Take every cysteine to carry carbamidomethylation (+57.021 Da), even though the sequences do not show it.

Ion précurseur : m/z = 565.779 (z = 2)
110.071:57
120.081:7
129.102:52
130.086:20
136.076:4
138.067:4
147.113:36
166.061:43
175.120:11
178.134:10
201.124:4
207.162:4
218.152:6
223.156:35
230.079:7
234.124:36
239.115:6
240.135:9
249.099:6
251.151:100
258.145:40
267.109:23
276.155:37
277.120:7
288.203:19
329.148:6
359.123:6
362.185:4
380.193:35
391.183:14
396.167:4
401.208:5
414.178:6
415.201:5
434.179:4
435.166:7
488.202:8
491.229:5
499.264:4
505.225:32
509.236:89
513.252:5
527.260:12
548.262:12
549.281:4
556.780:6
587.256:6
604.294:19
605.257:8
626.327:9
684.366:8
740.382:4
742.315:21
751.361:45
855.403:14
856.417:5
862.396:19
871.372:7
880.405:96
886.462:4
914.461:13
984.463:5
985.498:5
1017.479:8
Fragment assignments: 147.113: y1; 276.155: y2; 391.183: y3; 505.225: y4; 604.294: y5; 751.361: y6; 880.405: y7; 509.236: y8^2; 251.151: b2; 380.193: b3; 527.260: b4; 626.327: b5; 855.403: b7; 129.102: y1-H2O; 130.086: y1-NH3; 258.145: y2-H2O; 488.202: y4-NH3; 862.396: y7-H2O; 362.185: b3-H2O; 223.156: a2; 499.264: a4; 230.079: int. ND; 239.115: int. HE-CO; 249.099: int. HE-H2O; 267.109: int. HE; 277.120: int. EF; 329.148: int. VND; 359.123: int. NDE; 396.167: int. HEF-H2O; 414.178: int. HEF; 110.071: H immonium; 120.081: F immonium
Candidate: LHEFVNDEK
Confidence: 99%
PTMs: none; Chemical formula: C50H75N13O17; Calculated mass: 1129.5404 Da; Matched intensity: 74%; Bond coverage: 8 of 8; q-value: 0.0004; Protein match: Sucrase-isomaltase, intestinal (si, A0AC58HWA7); Taxon: Danio rerio; Termini: one end was not made by the enzyme

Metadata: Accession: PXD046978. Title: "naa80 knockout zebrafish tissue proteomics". Sample source (organism): Danio rerio. Digestion of the proteins employed trypsin. MS/MS on Orbitrap Exploris 480, fragmentation by HCD.